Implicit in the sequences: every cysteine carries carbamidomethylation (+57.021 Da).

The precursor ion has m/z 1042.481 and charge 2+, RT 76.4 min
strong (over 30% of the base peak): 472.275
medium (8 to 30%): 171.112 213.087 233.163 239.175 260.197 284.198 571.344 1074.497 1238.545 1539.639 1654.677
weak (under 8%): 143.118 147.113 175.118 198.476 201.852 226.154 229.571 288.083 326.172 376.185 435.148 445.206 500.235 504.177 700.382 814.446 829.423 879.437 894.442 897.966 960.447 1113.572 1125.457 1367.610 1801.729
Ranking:
#1 VALFNGDEYN(deam)MEEVPDLK, probability 75%
Observed mass: 2082.947 Da
Annotated peaks:
147.113: y1
260.197: y2
472.275: y4
571.344: y5
700.382: y6
829.423: y7
1238.545: y10
1367.610: y11
1539.639: y13
171.112: b2
284.198: b3
143.118: a2
213.087: PD internal
326.172: EVP internal

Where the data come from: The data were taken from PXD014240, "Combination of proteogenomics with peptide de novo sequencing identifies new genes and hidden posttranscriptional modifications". Sample species: Sordaria macrospora. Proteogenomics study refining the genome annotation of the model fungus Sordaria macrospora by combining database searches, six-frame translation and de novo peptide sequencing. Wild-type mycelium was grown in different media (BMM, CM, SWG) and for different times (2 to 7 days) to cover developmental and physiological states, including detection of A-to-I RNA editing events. The sample: strain: R19027 (wild type); genotype: wild type; genome: PRJNA391581; material: mycelium; time: 7 days; medium: BMM liquid medium; method: trypsin digestion, pH 8. Proteins were digested with trypsin.